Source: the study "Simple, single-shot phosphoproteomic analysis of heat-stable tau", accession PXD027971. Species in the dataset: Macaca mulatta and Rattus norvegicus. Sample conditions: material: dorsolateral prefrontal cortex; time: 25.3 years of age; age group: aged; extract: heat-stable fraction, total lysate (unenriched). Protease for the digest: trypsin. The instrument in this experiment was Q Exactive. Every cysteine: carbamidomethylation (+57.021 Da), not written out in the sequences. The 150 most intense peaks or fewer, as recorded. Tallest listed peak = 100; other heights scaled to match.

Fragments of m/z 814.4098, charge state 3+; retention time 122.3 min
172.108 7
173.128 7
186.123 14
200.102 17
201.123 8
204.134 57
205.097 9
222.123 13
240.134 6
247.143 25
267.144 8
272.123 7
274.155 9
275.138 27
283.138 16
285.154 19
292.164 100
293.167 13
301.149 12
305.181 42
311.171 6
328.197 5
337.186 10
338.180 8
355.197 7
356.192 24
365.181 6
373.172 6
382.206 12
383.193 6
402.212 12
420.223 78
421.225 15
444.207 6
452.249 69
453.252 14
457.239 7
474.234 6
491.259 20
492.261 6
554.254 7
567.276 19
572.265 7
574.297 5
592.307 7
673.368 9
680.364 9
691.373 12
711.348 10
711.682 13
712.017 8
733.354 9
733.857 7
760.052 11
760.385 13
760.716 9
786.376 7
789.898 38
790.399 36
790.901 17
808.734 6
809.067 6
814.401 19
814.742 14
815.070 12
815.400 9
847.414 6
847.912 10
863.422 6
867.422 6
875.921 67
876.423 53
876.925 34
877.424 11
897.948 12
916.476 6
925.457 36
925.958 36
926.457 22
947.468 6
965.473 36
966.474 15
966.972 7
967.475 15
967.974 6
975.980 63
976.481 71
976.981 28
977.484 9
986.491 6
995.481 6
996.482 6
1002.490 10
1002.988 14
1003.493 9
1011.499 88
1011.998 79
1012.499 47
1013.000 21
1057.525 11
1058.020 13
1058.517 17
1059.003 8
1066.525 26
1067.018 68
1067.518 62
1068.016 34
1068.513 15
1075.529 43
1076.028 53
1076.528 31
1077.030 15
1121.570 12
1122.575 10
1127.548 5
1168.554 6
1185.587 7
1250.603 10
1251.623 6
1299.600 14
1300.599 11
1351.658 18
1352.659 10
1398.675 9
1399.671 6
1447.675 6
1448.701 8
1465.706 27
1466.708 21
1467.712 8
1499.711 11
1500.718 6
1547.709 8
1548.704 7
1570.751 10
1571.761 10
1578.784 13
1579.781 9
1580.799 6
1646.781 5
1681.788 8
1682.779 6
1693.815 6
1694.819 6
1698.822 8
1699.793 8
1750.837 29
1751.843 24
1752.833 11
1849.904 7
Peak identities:
- 292.16: b2
- 1011.50: y19++
- 1012.00: y19++ isotope
- 420.22: b3
- 976.48: y18++ isotope
- 452.25: y4
- 1067.02: y20-NH3++
- 875.92: y16++
- 975.98: y18++
- 1067.52: y20-NH3++ isotope
- 204.13: y2
- 1076.03: y20++ isotope
- 876.42: y16++ isotope
- 1012.50: y19++ 2nd isotope
- 1075.53: y20++
- 305.18: y3
- 789.90: y14++
- 965.47: y9
- 790.40: y14++ isotope
- 925.96: y17++ isotope
- 925.46: y17++
- 1068.02: y20-NH3++ 2nd isotope
- 876.93: y16++ 2nd isotope
- 1076.53: y20++ 2nd isotope
- 1750.84: y16
- 976.98: y18++ 2nd isotope
- 1465.71: y13
- 275.14: b2-NH3
- 1066.53: y20-H2O++
- 1751.84: y16 isotope
- 926.46: y17++ 2nd isotope
- 1466.71: y13 isotope
- 1013.00: y19++ 3rd isotope
- 491.26: b4
- 814.40: precursor+++
- 567.28: y5
- 1351.66: y12
- 200.10: internal QA
- 790.90: y14++ 2nd isotope
- 283.14: internal QAT-H2O
- 1068.51: y20-NH3++ 3rd isotope
- 966.47: y9 isotope
- 421.23: b3 isotope
- 1077.03: y20++ 3rd isotope
- 967.48: y9 2nd isotope
- 814.74: precursor+++ isotope
- 1002.99: y19-H2O++ isotope
- 453.25: y4 isotope
- 186.12: y2-H2O
- 293.17: b2 isotope
- 1578.78: y14
- 760.39: y21+++ isotope
- 1121.57: y10
- 301.15: internal QAT
- 691.37: b6
- 402.21: b3-H2O
- 815.07: precursor+++ 2nd isotope
- 1752.83: y16 2nd isotope
- 877.42: y16++ 3rd isotope
- 760.05: y21+++
- 1002.49: y19-H2O++
- 1122.58: y10 isotope
- 1352.66: y12 isotope
- 337.19: b6-H2O++
- 847.91: y15++ isotope
- 1003.49: y19-H2O++ 2nd isotope
- 274.16: b2-H2O
- 673.37: b6-H2O
- 977.48: y18++ 3rd isotope
- 733.35: y13++
- 1579.78: y14 isotope
- 815.40: precursor+++ 3rd isotope
- 760.72: y21+++ 2nd isotope
- 680.36: y6
- 201.12: internal TV
- 1467.71: y13 2nd isotope
- 592.31: b5
- 272.12: internal VGD
- 733.86: y13++ isotope
- 172.11: internal QA-CO
- 1849.90: y17
- 173.13: internal TV-CO
- 808.73: precursor-NH3+++
- 995.48: b18++
- 847.41: y15++
- 809.07: precursor-NH3+++ isotope
- 1694.82: y15 isotope
- 1693.82: y15
- 444.21: internal DINT
- 863.42: b8
- 373.17: internal TVGD
- 947.47: y9-H2O
- 492.26: b4 isotope
- 474.23: b4-NH3
- 328.20: internal KQA
- 574.30: b5-H2O
Interpretation: YKQATVGDINTERPGMLDFTGK
How sure: 0.99
Mods: none
Molecular formula: C106H169N29O35S
Monoisotopic mass: 2440.2057 Da
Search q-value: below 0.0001
Source protein: Acyl-CoA-binding protein (DBI, A0A1D5QGH2)
Residues: 92-113
Protein's organism: Macaca mulatta
Measured neutral mass: 2440.208 Da